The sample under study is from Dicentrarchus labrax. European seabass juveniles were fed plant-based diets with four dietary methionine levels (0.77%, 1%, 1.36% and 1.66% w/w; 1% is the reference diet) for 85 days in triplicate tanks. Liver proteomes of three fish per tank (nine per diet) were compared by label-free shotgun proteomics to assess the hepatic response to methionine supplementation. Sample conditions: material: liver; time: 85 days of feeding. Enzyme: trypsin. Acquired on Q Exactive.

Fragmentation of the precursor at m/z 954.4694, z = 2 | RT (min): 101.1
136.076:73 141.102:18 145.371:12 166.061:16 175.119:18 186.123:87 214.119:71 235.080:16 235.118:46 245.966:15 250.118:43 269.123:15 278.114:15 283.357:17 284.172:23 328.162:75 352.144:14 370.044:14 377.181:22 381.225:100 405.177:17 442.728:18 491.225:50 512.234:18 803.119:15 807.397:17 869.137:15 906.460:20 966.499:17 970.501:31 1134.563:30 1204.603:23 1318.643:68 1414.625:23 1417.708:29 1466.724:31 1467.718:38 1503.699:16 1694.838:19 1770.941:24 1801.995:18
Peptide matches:
#1 NVNYVNAYAEFIEPHK	0.99
Mods: none; Mass error: +1.5 ppm; Backbone bonds with an ion: 8 of 15; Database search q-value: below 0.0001; Precursor neutral mass: 1906.924 Da; Order not fixed by the main ion series: N1-V2, A7-Y8, A9-E13, H15-K16
Fragment assignments:
136.076	immonium Y
186.123	a2
214.119	b2
235.118	int PH
250.118	int NY-CO
278.114	int NY
284.172	y2
328.162	b3
377.181	int VNY
381.225	y3
491.225	b4
970.501	y8
1204.603	y10
1318.643	y11
1417.708	y12